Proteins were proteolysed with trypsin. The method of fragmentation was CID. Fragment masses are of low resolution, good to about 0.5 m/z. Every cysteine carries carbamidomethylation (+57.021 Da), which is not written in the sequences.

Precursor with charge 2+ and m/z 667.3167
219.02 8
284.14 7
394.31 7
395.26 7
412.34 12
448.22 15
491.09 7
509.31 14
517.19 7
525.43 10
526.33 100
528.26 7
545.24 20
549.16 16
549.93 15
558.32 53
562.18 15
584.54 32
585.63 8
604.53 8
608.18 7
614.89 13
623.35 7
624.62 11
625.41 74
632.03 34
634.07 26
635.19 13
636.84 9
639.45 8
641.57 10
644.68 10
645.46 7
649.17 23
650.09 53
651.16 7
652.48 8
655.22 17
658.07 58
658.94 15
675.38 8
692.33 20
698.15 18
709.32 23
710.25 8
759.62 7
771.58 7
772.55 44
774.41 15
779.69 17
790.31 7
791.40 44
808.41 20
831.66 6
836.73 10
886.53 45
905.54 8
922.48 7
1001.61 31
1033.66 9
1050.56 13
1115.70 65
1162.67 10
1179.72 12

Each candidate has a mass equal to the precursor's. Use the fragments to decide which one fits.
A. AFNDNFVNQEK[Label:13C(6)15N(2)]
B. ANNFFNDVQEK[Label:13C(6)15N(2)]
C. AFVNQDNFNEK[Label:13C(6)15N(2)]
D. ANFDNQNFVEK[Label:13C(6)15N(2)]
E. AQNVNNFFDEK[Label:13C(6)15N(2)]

A, namely AFNDNFVNQEK[Label:13C(6)15N(2)]. Matched b and y ion counts: 18 for A, 6 for B, 11 for C, 10 for D and 5 for E.

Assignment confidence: 0.99
Annotation: y2 284.14, y3 412.34, y4 526.33, y5 625.41, y6 772.55, y7 886.53, y8 1001.61, y9 1115.70, y9^2+ 558.32, y10^2+ 632.03, b4 448.22, b5 562.18, b6 709.32, b7 808.41, b8 922.48, b9 1050.56, y3-H2O 394.31, y3-NH3 395.26, y4-NH3 509.31, b5-NH3 545.24, b6-NH3 692.33, b7-H2O 790.31, b7-NH3 791.40, parent-H2O^2+ 658.07, b6 isotope 710.25